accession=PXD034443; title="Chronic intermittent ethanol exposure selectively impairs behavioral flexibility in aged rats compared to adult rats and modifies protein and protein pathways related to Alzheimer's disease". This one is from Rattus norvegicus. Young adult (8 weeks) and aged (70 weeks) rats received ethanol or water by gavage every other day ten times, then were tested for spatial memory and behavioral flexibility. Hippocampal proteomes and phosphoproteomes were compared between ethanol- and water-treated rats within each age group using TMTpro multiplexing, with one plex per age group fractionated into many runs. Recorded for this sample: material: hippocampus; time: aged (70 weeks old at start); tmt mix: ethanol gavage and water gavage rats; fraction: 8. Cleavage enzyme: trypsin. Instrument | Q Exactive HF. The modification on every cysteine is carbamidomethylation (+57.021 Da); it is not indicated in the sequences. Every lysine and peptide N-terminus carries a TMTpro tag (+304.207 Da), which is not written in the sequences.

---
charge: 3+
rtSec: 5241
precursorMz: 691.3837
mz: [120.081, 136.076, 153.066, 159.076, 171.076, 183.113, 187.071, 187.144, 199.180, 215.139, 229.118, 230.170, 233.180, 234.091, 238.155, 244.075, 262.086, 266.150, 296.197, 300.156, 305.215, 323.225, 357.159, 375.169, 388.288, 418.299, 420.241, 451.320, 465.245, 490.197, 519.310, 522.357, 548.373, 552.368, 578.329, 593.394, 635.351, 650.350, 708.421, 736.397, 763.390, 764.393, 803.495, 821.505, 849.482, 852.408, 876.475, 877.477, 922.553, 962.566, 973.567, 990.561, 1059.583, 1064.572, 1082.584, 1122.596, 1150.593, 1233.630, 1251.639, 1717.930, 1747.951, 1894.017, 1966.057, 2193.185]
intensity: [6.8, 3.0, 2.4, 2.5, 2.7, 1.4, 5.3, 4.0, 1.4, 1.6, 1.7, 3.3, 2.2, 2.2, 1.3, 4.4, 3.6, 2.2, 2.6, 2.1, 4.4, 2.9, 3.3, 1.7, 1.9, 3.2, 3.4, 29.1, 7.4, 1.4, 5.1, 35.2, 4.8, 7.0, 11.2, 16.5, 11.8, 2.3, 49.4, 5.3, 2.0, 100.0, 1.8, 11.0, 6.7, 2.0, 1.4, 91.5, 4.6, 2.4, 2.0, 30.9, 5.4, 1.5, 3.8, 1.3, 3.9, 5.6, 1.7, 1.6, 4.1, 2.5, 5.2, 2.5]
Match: CLGELICTLN[+0.9840]AAK [almost certain, 99%]
Calculated mass: 2071.1303 Da; Error: -0.5 ppm; Explained intensity: 84%; Bonds covered: 12 of 12
Assigned peaks: [(764.39, "b4"), (877.48, "b5"), (708.42, "y4"), (522.36, "y2"), (990.56, "b6"), (451.32, "y1"), (593.39, "y3"), (635.35, "b3"), (578.33, "b2"), (821.51, "y5"), (465.25, "b1"), (849.48, "a5"), (1233.63, "b8-H2O"), (736.40, "a4"), (187.07, "internal GE"), (922.55, "y6"), (244.08, "internal CT-H2O"), (305.22, "whole tag"), (187.14, "internal TL-CO"), (1150.59, "b7"), (1082.58, "y7"), (262.09, "internal CT"), (357.16, "internal ICT-H2O"), (159.08, "internal GE-CO"), (962.57, "a6"), (234.09, "internal CT-CO"), (300.16, "internal LGE"), (1251.64, "b8"), (229.12, "internal LN[+0.9840]"), (375.17, "internal ICT"), (215.14, "internal TL"), (1064.57, "y7-H2O"), (490.20, "internal CTLN[+0.9840]"), (1122.60, "a7")]